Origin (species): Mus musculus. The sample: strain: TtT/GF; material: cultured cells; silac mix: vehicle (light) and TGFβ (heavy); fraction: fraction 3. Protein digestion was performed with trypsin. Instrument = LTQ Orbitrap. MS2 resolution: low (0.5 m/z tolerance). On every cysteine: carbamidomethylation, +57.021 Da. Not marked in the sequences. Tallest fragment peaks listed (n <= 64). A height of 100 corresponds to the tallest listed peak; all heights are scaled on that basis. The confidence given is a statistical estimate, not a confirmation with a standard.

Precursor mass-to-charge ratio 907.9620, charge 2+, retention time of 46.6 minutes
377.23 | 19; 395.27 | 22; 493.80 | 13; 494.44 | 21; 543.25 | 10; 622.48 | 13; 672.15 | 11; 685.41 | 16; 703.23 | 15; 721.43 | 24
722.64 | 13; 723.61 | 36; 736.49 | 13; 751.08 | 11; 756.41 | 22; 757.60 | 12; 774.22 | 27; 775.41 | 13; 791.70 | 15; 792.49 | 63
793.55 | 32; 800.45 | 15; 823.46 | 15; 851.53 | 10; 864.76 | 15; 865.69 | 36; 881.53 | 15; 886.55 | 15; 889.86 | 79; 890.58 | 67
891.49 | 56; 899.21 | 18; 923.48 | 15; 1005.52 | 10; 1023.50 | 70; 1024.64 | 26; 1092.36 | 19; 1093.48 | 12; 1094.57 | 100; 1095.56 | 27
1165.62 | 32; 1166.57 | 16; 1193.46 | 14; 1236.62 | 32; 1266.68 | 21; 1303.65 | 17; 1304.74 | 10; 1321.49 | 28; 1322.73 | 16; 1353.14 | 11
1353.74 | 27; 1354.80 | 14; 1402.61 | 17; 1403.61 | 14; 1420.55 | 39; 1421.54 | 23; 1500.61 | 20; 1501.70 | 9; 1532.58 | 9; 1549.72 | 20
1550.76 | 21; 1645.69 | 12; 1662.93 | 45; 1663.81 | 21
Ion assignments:
395.27,y3 +EIK[Label:13C(6)]
494.44,y4 +V
622.48,y5 +Q
723.61,y6 +T
851.53,y7 +Q
1023.50,y9 +DG
1094.57,y10 +A
1165.62,y11 +A
1266.68,y12 +T
1353.74,y13 +S
1500.61,y14 +F
751.08,y14(2+)
800.45,y15(2+) +V
864.76,y16(2+) +Q
721.43,b7
792.49,b8 +A
1092.36,b11 +DGQ
1193.46,b12 +T
1321.49,b13 +Q
1420.55,b14 +V
1549.72,b15 +E
1662.93,b16 +I
377.23,y3-18
1005.52,y9-18
703.23,b7-18
1303.65,b13-18
1402.61,b14-18
1532.58,b15-17
1645.69,b16-17
899.21,precursor-18(2+)
793.55,b8+i
1024.64,y9+i
1093.48,b11+i
1095.56,y10+i
1166.57,y11+i
1304.74,b13-18+i
1354.80,y13+i
1421.54,b14+i
1501.70,y14+i
1550.76,b15+i
1663.81,b16+i
Candidate sequences:
* SQVFSTAADGQTQVEIK[Label:13C(6)] 99%
Mods: a heavy SILAC label on K17
Calculated mass: 1813.9153 Da
Precursor mass error: -3.2 ppm
Backbone bonds with an ion: 15 of 16
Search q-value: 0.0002
From protein: Stress-70 protein, mitochondrial (Hspa9, P38647)
Location: 469-485
Precursor neutral mass: 1813.909 Da